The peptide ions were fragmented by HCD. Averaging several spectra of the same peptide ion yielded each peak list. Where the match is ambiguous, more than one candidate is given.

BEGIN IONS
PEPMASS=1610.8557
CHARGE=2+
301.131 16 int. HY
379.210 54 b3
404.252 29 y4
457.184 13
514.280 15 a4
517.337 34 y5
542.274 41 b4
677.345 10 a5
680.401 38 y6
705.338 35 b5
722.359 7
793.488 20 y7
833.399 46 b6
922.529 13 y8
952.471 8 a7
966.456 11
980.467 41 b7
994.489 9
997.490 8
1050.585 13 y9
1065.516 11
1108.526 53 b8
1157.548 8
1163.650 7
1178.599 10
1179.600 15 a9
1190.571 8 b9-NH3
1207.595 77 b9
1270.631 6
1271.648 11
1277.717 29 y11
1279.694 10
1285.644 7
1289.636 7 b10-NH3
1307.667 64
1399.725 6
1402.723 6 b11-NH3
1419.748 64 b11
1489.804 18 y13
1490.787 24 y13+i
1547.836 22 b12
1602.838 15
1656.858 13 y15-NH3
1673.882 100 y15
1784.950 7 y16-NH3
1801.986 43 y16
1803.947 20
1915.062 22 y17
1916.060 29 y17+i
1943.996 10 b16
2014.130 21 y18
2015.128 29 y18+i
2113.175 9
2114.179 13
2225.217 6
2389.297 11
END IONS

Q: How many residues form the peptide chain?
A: 27 residues in total.

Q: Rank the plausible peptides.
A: LQHYYQFQVVIKPSPDNIQELYLGSLK - 0.99

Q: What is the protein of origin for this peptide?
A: Glycine--tRNA ligase alpha subunit (glyQ, P00960), residues 77 to 103.

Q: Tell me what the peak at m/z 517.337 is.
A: The m/z 517.337 peak is y5, meaning the last 5 residues (LGSLK), charge 1+.